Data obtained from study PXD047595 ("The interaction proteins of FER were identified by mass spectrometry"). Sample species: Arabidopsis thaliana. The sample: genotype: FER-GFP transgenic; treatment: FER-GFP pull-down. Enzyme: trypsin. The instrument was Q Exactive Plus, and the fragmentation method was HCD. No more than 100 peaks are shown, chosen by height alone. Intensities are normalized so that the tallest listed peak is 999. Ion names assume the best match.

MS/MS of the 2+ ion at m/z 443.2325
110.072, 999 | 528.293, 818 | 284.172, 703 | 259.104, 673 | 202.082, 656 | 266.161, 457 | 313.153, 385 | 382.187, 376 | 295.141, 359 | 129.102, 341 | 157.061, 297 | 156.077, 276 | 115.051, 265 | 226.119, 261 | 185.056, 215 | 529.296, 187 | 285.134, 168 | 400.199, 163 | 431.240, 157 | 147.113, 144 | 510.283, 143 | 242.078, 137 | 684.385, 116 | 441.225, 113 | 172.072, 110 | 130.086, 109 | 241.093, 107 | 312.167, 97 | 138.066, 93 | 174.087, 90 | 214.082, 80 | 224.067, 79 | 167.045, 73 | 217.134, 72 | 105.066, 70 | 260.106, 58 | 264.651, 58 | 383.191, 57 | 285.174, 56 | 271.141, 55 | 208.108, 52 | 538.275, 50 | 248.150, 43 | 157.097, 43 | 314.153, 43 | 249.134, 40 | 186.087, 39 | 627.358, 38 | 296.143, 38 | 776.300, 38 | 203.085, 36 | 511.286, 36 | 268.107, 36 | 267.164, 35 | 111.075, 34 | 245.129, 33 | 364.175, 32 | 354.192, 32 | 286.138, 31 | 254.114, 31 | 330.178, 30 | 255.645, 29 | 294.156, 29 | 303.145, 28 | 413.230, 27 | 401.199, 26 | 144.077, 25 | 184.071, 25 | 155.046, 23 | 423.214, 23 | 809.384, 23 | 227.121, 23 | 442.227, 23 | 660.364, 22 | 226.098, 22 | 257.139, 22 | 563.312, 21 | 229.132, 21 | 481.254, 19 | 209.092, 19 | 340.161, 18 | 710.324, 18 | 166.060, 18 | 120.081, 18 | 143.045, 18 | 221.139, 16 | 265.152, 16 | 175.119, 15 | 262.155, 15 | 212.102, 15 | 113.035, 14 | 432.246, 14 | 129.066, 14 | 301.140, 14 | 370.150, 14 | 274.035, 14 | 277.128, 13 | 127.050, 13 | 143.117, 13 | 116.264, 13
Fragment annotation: 110.072: imm. H, 111.075: imm. H 13C, 120.081: imm. F, 129.102: y1-H2O, 130.086: y1-NH3, 144.077: internal-NG-CO, 147.113: y1, 157.097: internal-GV, 172.072: internal-NG, 174.087: a2, 184.071: b2-H2O, 185.056: b2-NH3, 202.082: b2, 203.085: b2 13C, 217.134: internal-PF-CO, 241.093: b3-H2O, 242.078: b3-NH3, 245.129: internal-PF, 257.139: internal-FH-CO, 259.104: b3, 260.106: b3 13C, 264.651: y4++, 265.152: y4++ 13C, 266.161: y2-H2O, 267.164: y2-H2O 13C, 271.141: internal-NGV, 284.172: y2, 285.134: internal-FH, 285.174: y2 13C, 286.138: internal-FH 13C, 340.161: b4-H2O, 382.187: internal-PFH, 383.191: internal-PFH 13C, 413.230: y3-H2O, 431.240: y3, 432.246: y3 13C, 481.254: internal-VPFH, 510.283: y4-H2O, 511.286: y4-H2O 13C, 528.293: y4, 529.296: y4 13C, 627.358: y5, 684.385: y6
Sequences that fit:
- SNGVPFHK (99%)
Mods: none | Formula: C40H60N12O11 | Calculated mass: 884.4505 Da | Share of listed intensity explained: 67% | Peptide ends: one end was not made by the enzyme | Order not fixed by the main ion series: S1-N2